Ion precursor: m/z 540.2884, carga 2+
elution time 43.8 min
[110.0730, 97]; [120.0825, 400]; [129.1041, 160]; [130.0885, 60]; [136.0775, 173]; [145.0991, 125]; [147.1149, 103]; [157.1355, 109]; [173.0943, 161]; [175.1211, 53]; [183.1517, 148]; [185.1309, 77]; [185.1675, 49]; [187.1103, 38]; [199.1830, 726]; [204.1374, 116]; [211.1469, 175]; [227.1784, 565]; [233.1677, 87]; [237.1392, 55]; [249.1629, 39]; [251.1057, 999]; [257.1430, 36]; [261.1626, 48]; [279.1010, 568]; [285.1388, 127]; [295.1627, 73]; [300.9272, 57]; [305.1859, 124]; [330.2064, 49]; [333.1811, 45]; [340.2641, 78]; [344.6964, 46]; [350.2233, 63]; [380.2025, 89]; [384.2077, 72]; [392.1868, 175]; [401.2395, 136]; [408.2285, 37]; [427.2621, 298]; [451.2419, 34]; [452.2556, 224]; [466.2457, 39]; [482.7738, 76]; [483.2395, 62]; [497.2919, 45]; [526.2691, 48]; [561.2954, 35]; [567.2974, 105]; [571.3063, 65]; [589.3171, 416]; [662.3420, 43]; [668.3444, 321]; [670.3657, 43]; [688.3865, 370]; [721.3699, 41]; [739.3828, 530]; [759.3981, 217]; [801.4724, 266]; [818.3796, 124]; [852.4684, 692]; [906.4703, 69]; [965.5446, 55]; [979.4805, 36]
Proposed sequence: DYLVHFTGK
Match confidence: 99%
Chemical formula: C51H74N12O14
Calculated monoisotopic mass: 1078.5447 Da
Matched intensity: 48%
Backbone bonds with an ion: 8 of 8
Precursor neutral mass: 1078.562 Da
Cleavage: one end was not made by the enzyme
Stretches of unproven order: none
Peak identities: 110.07 immonium H | 120.08 immonium F | 129.10 y1-H2O | 130.09 y1-NH3 | 136.08 immonium Y | 147.11 y1 | 187.11 y2-NH3 | 204.14 y2 | 237.14 int VH | 251.11 a2 | 257.14 int HF-CO | 279.10 b2 | 285.14 int HF | 295.16 y5++ | 305.19 y3 | 344.70 y6++ | 350.22 int LVH | 384.21 int VHF | 392.19 b3 | 401.24 y7++ | 452.26 y4 | 482.77 y8++ | 497.29 int LVHF | 571.31 y5-H2O | 589.32 y5 | 688.39 y6 | 801.47 y7

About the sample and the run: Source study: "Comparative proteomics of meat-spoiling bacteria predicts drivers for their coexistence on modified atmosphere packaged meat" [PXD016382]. Sample details: material: bacterial cells; medium: meat simulation medium; time: exponential growth phase. The proteins underwent trypsin digestion. Measured on Q Exactive HF-X (HCD).